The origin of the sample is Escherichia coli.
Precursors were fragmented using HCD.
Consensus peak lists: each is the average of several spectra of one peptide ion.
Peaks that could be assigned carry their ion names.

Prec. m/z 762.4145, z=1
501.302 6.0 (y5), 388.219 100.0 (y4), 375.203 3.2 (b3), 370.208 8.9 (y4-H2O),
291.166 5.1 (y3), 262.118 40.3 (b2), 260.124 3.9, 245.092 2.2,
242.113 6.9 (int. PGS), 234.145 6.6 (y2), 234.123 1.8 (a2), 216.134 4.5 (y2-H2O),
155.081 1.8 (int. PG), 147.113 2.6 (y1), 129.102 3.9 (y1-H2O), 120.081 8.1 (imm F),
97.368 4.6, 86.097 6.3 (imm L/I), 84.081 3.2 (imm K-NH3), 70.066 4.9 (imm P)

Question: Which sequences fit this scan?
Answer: {"FNIPGSK": "firm"}

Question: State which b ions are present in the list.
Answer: b2 and b3.

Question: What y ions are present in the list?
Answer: y1, y2, y3, y4 and y5.

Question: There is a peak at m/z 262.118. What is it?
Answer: mz=262.118; ion=b2; description=the first 2 residues (FN), charge 1+